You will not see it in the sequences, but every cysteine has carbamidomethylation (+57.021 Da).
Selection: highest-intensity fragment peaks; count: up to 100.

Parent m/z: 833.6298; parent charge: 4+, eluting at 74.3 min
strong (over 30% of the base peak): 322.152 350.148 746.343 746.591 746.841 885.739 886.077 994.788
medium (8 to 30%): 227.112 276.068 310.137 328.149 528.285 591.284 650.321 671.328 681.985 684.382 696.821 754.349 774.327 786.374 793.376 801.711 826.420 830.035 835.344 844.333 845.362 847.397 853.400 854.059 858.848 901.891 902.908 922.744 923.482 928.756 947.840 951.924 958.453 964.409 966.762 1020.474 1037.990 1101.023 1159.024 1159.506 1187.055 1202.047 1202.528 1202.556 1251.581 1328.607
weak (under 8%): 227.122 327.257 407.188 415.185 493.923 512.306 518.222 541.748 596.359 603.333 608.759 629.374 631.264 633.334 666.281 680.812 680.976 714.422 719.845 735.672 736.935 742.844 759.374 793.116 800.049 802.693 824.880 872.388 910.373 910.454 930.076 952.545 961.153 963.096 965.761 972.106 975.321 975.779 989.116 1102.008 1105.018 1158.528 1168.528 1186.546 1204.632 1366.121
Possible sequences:
1) YWPTEPGEYAVHVICDDEDIRDSPFIAH (90%)
Theoretical neutral mass: 3330.4928 Da
Precursor error: -0.8 ppm
Intensity explained: 47%
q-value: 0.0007
Source protein: Filamin-C (FLNC, Q14315)
Position in protein: 630-657
Organism: Homo sapiens
Observed mass: 3330.490 Da
Annotation:
227.112  y2+ +AH
786.374  y7+
528.285  y9++ +IR
650.321  y11++ +ED
845.362  y14++ +CDD
901.891  y15++ +I
1105.018  y19++
1186.546  y20++ +Y
853.400  y22+++ +GE
885.739  y23+++ +P
928.756  y24+++ +E
994.788  y26+++ +PT
746.343  y26++++
350.148  b2+ +YW
322.152  a2+
310.137  internal-PTE-H2O
328.149  internal-PTE
518.222  internal-PGEYA
746.591  y26++++ isotope
746.841  y26++++ 2nd isotope
886.077  y23+++ isotope
1187.055  y20++ isotope

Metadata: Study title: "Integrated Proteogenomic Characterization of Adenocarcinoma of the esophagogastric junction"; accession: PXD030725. Species: Homo sapiens. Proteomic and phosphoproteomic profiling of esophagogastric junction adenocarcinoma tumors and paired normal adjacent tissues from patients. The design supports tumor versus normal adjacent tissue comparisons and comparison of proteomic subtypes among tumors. Conditions of this sample: material: esophagogastric junction tissue. Enzyme: trypsin. Acquisition was done on autoflex.